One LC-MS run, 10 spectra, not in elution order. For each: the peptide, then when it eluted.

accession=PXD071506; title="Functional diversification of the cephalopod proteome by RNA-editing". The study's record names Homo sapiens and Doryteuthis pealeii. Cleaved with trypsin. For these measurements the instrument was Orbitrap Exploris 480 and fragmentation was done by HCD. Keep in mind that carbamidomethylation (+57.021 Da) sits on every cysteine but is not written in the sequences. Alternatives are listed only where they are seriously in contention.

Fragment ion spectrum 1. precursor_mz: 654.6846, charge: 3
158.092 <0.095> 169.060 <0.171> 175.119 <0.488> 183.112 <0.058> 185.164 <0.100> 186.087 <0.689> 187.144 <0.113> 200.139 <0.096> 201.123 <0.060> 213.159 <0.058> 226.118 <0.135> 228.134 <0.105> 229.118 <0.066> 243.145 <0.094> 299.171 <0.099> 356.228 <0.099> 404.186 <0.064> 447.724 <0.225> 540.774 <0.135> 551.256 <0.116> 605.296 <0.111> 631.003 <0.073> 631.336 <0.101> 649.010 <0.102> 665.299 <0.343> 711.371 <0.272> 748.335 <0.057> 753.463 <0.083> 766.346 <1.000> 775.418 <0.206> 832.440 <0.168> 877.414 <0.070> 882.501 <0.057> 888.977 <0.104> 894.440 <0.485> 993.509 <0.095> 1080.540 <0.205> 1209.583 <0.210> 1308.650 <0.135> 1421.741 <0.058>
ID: ANLNKLVESVKTNFNDR
Assignment confidence: 0.99
Fragment ions: 158.09 a2, 169.06 b2-NH3, 175.12 y1, 185.16 internal LV-CO, 186.09 b2, 200.14 internal NL-CO, 201.12 internal VE-CO, 213.16 internal LV, 228.13 internal NL, 229.12 internal VE, 243.15 internal NK, 299.17 b3, 356.23 internal LNK, 404.19 y3, 447.72 y7++, 540.77 y9++, 551.26 y4, 605.30 y10++, 631.00 y16+++, 631.34 y16+++ isotope, 649.01 parent-NH3+++, 665.30 y5, 711.37 y12++, 748.34 y6-H2O, 753.46 b7, 766.35 y6, 775.42 y13++, 832.44 y14++, 877.41 y7-NH3, 882.50 b8, 888.98 y15++, 894.44 y7, 993.51 y8, 1080.54 y9, 1209.58 y10, 1308.65 y11, 1421.74 y12
Eluted at 75.0 min

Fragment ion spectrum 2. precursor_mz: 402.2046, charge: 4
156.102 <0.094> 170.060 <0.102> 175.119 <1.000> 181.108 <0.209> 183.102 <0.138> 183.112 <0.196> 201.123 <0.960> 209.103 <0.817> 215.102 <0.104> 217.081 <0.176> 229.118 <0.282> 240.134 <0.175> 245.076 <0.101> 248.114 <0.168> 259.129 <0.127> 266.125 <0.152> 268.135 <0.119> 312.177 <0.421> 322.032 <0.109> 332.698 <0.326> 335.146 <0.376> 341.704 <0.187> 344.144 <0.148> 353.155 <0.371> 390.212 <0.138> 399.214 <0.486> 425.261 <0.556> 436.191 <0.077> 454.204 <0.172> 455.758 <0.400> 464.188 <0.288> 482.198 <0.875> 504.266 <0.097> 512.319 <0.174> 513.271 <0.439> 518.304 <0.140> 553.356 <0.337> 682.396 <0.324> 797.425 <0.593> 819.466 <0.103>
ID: HAGSEVDLDEKLHR
Assignment confidence: 0.99
Fragment ions: 175.12 y1, 181.11 a2, 201.12 internal EV-CO, 209.10 b2, 215.10 internal VD, 217.08 internal SE, 229.12 internal EV, 245.08 internal DE, 248.11 b3-H2O, 266.13 b3, 312.18 y2, 332.70 y5-H2O++, 335.15 b4-H2O, 341.70 y5++, 344.14 internal EVD, 353.16 b4, 390.21 y6-H2O++, 399.21 y6++, 425.26 y3, 454.20 a5, 455.76 y7++, 464.19 b5-H2O, 482.20 b5, 504.27 y8-H2O++, 513.27 y8++, 553.36 y4, 682.40 y5, 797.43 y6
Eluted at 34.4 min

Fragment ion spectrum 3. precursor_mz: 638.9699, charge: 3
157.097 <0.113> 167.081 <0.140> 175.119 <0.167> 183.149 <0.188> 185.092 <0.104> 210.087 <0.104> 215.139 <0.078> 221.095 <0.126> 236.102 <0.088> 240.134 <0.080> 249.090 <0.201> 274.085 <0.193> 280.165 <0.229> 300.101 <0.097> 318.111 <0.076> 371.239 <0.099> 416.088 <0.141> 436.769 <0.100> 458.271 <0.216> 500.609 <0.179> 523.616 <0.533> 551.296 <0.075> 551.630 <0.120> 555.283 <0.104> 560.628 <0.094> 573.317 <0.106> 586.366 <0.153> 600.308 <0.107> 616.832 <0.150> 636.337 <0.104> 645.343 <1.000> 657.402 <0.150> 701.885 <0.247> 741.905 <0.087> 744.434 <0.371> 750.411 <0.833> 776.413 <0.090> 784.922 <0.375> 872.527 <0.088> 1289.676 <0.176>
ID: M[Oxidation]TS[Phospho]PIGSGSEKSAKSPVR
Assignment confidence: 0.99
Fragment ions: 175.12 y1, 185.09 b2-CH4SO, 221.10 a2, 249.09 b2, 318.11 b3-H3PO4, 371.24 y3, 416.09 b3, 436.77 y8++, 458.27 y4, 500.61 y15+++, 573.32 y11++, 586.37 y5, 616.83 y12++, 636.34 y13-H2O++, 645.34 y13++, 657.40 y6, 701.89 y14++, 741.91 y15-NH3++, 744.43 y7, 750.41 y15++, 784.92 y16-H3PO4++, 872.53 y8, 1289.68 y13
Eluted at 28.9 min

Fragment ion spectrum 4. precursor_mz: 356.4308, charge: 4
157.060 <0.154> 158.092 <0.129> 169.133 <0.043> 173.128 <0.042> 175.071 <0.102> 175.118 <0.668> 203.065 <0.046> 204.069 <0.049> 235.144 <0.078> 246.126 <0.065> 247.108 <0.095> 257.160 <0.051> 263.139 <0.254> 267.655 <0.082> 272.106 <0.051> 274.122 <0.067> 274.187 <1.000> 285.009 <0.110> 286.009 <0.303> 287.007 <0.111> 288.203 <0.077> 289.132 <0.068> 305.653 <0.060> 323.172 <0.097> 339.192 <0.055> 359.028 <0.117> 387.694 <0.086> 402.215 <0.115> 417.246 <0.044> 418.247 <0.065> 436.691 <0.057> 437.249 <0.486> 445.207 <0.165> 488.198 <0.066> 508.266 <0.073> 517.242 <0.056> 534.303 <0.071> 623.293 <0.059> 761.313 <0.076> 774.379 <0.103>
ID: KCLKDEDPYVR
Assignment confidence: 0.99
Fragment ions: 158.09 y1-NH3, 175.12 y1, 235.14 internal YV-CO, 246.13 internal CL-CO, 257.16 y2-NH3, 263.14 internal YV, 267.66 y4++, 272.11 b2-NH3, 274.12 internal CL, 274.19 y2, 289.13 b2, 323.17 b5++, 387.69 b6++, 402.22 b3, 436.69 b7-NH3++, 437.25 y3, 445.21 b7++, 488.20 internal KDED, 517.24 internal CLKD, 534.30 y4, 774.38 b6
Eluted at 29.8 min

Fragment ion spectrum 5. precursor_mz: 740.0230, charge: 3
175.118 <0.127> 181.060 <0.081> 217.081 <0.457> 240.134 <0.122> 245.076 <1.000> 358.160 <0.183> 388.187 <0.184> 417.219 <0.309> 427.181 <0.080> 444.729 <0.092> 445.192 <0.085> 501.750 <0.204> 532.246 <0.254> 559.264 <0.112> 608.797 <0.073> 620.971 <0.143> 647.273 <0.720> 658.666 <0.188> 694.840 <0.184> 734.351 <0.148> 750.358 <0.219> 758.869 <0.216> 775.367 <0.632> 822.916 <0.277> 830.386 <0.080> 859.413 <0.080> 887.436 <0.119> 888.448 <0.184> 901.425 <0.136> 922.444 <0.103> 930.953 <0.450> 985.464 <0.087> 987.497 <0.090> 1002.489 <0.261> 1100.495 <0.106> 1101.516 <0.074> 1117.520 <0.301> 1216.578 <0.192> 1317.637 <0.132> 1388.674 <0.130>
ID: DEISEKQATVDNLKDDNQR
Assignment confidence: 0.99
Fragment ions: 175.12 y1, 217.08 a2, 245.08 b2, 358.16 b3, 388.19 y6++, 417.22 y3, 427.18 b4-H2O, 444.73 y7++, 445.19 b4, 532.25 y4, 559.26 y9++, 620.97 y16+++, 647.27 y5, 658.67 y17+++, 694.84 y12++, 734.35 parent-NH3+++, 750.36 y13-NH3++, 758.87 y13++, 775.37 y6, 822.92 y14++, 830.39 b7, 887.44 y15++, 888.45 y7, 901.43 b8, 922.44 y16-NH3++, 930.95 y16++, 987.50 y17++, 1100.50 y9-NH3, 1117.52 y9, 1317.64 y11, 1388.67 y12
Eluted at 43.8 min

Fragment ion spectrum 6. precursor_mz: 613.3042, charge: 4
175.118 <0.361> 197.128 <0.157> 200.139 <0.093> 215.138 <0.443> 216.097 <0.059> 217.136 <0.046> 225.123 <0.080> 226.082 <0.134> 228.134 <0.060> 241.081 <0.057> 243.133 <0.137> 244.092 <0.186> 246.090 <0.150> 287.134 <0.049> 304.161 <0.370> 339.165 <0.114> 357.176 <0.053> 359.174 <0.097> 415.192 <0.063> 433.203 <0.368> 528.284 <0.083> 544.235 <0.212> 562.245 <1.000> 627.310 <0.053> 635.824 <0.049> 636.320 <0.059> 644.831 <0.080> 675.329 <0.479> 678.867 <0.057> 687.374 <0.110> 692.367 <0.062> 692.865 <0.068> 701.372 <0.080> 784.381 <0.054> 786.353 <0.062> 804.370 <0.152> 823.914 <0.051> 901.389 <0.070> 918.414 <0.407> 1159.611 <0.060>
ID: EINEKSTKIMNIMNELEEER
Assignment confidence: 0.99
Fragment ions: 175.12 y1, 200.14 internal IN-CO, 215.14 a2, 216.10 internal NE-CO, 225.12 b2-H2O, 226.08 internal NE-H2O, 228.13 internal IN, 243.13 b2, 244.09 internal NE, 246.09 internal MN, 287.13 y2-NH3, 304.16 y2, 339.17 b3-H2O, 357.18 b3, 359.17 internal IMN, 415.19 y3-H2O, 433.20 y3, 544.24 y4-H2O, 562.25 y4, 635.82 b11-H2O++, 636.32 b11-NH3++, 644.83 b11++, 675.33 y5, 692.37 b12-H2O++, 692.87 b12-NH3++, 701.37 b12++, 784.38 b7-H2O, 786.35 y6-H2O, 804.37 y6, 823.91 b14++, 901.39 y7-NH3, 918.41 y7
Eluted at 87.0 min

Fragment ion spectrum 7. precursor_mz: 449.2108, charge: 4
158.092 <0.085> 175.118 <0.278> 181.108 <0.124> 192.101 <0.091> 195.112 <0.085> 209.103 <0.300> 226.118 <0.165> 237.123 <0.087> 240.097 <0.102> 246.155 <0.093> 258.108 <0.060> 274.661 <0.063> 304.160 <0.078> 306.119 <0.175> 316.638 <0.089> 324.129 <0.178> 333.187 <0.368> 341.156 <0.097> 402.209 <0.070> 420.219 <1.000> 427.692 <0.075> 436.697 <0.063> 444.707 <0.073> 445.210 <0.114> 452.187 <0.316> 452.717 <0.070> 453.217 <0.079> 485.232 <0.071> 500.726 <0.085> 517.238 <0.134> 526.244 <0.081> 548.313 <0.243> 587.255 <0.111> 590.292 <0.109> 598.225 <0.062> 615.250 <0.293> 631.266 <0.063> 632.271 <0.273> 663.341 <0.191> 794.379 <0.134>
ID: HADQYKEQMDKSSAR
Assignment confidence: 0.99
Fragment ions: 158.09 y1-NH3, 175.12 y1, 181.11 a2, 209.10 b2, 240.10 internal EQ-H2O, 246.16 y2, 258.11 internal EQ, 274.66 y5++, 306.12 b3-H2O, 324.13 b3, 333.19 y3, 402.21 y4-H2O, 420.22 y4, 427.69 b7-H2O++, 436.70 b7++, 444.71 parent-H2O++++, 452.19 b4, 452.72 y8-H2O++, 453.22 y8-H2O++ isotope, 500.73 b8++, 517.24 y9-H2O++, 526.24 y9++, 548.31 y5, 587.26 a5, 590.29 y10++, 598.23 b5-NH3, 615.25 b5, 663.34 y6, 794.38 y7
Eluted at 18.0 min

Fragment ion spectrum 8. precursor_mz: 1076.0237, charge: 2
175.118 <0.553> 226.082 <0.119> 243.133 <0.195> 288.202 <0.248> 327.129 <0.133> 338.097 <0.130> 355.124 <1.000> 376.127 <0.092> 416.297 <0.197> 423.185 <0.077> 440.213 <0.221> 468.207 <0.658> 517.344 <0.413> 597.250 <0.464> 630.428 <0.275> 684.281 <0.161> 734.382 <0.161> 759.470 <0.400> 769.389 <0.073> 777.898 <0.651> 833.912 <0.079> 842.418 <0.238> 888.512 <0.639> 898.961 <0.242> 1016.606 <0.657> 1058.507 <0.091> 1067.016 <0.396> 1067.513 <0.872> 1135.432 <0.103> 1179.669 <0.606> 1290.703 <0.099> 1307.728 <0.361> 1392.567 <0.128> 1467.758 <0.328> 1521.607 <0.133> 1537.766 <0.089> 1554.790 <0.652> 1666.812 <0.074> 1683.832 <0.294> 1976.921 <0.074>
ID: [Gln->pyro-Glu]-QNELESCQYKEEITKLR
Assignment confidence: 0.99
Fragment ions: 175.12 y1, 226.08 b2, 243.13 internal EL, 288.20 y2, 327.13 a3, 338.10 b3-NH3, 355.12 b3, 376.13 internal SCQ, 416.30 y3, 440.21 a4, 468.21 b4, 517.34 y4, 597.25 b5, 630.43 y5, 684.28 b6, 734.38 y11++, 759.47 y6, 769.39 y12-NH3++, 777.90 y12++, 833.91 y13-NH3++, 842.42 y13++, 888.51 y7, 898.96 y14++, 1016.61 y8, 1067.02 parent-H2O++, 1067.51 parent-NH3++, 1135.43 b9, 1179.67 y9, 1290.70 y10-NH3, 1307.73 y10, 1392.57 b11, 1467.76 y11, 1521.61 b12, 1537.77 y12-NH3, 1554.79 y12, 1666.81 y13-NH3, 1683.83 y13, 1976.92 b16
Eluted at 69.2 min

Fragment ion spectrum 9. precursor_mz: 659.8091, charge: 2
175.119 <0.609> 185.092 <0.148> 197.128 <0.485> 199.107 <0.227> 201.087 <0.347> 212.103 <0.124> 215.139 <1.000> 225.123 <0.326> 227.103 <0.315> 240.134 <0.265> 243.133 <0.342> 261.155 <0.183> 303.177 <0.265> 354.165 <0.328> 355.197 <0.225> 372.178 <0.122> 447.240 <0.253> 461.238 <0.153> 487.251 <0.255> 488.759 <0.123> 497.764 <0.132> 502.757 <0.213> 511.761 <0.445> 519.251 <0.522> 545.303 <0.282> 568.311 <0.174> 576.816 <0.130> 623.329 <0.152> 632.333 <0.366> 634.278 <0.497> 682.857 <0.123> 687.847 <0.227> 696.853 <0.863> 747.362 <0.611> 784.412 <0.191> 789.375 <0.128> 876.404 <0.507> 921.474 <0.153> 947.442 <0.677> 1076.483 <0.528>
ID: ELEAELDSEQR
Assignment confidence: 0.99
Fragment ions: 175.12 y1, 201.09 internal EA, 215.14 a2, 225.12 b2-H2O, 243.13 b2, 303.18 y2, 354.17 b3-H2O, 372.18 b3, 519.25 y4, 634.28 y5, 747.36 y6, 876.40 y7, 947.44 y8, 1076.48 y9
Eluted at 48.8 min

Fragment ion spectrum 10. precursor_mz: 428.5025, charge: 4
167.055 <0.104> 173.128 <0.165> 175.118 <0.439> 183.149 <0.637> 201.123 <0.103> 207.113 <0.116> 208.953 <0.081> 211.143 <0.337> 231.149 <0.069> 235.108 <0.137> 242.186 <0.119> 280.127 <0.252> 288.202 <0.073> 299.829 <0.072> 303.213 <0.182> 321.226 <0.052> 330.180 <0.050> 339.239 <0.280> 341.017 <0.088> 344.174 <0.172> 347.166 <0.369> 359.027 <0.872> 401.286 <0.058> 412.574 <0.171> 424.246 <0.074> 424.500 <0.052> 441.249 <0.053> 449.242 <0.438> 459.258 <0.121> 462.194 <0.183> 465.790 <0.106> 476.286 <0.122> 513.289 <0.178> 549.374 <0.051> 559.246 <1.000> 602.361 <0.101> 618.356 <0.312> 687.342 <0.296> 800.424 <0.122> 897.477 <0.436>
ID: KFSLPLKPIKPDGDR
Assignment confidence: 0.99
Fragment ions: 173.13 internal SL-CO, 175.12 y1, 183.15 internal LP-CO, 201.12 internal SL, 207.11 internal FS-CO, 211.14 internal LP, 235.11 internal FS, 242.19 internal LK, 280.13 y5++, 299.83 y8+++, 339.24 internal PLK, 344.17 y6++, 347.17 y3, 412.57 y11+++, 424.25 parent-NH3++++, 424.50 parent-NH3++++ isotope, 449.24 y8++, 459.26 b4-NH3, 462.19 y4, 476.29 b4, 513.29 y9++, 549.37 internal PLKPI, 559.25 y5, 618.36 y11++, 687.34 y6, 800.42 y7, 897.48 y8
Eluted at 55.0 min